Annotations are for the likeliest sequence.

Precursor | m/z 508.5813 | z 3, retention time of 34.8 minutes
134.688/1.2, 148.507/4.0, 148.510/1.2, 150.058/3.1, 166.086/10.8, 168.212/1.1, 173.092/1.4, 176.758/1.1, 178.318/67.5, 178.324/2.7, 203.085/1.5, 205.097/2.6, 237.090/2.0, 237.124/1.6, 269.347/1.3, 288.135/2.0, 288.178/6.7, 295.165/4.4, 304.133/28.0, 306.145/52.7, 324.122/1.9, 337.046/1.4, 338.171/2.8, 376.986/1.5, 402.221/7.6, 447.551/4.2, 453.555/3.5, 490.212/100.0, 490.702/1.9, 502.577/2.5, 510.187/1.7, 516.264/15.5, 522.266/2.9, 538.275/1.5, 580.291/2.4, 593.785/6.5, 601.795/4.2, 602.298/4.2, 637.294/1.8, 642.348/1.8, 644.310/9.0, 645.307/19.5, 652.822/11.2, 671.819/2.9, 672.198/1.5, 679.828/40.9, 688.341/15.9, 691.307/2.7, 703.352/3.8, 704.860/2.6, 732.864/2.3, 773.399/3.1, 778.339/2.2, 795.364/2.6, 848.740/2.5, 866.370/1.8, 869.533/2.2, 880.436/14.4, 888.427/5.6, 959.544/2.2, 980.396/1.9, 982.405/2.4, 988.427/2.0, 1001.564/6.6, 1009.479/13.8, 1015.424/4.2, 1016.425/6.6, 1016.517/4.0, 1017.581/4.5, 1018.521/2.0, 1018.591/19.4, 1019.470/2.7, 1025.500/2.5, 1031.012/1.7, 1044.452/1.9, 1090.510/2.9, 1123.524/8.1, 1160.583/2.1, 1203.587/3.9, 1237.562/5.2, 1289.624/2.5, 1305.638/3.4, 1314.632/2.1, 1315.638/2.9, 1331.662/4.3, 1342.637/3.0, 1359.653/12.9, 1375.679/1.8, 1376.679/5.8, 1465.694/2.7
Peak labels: [(166.086, "y1"), (237.124, "y2"), (288.178, "c2"), (338.171, "y3"), (402.221, "c3"), (502.577, "precursor-H2O³⁺"), (516.264, "c4"), (593.785, "b10²⁺"), (602.298, "c10²⁺"), (644.310, "b11²⁺"), (645.307, "c5"), (652.822, "c11²⁺"), (679.828, "b12²⁺"), (688.341, "c12²⁺"), (773.399, "c6"), (880.436, "z8"), (888.427, "c7"), (1009.479, "z9"), (1019.470, "c8"), (1025.500, "y9"), (1090.510, "c9"), (1123.524, "z10"), (1203.587, "c10"), (1237.562, "z11"), (1375.679, "c12")]
Possible peptides:
1. RNNNEKDMALTAF [0.99]
Formula: C63H102N20O22S | Precursor error: +1.5 ppm | Intensity explained: 33% | Cleavages seen: 11 of 12 | Source protein: Complement C3 (C3, P01024) | Taxon: Homo sapiens

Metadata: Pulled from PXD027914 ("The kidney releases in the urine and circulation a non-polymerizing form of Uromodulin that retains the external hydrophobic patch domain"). Organism of origin: Homo sapiens. Sample conditions: method: Orbitrap Fusion Lumos, chymotrypsin digest, EThcD. Digestion was done with chymotrypsin. The spectra were recorded with EThcD fragmentation.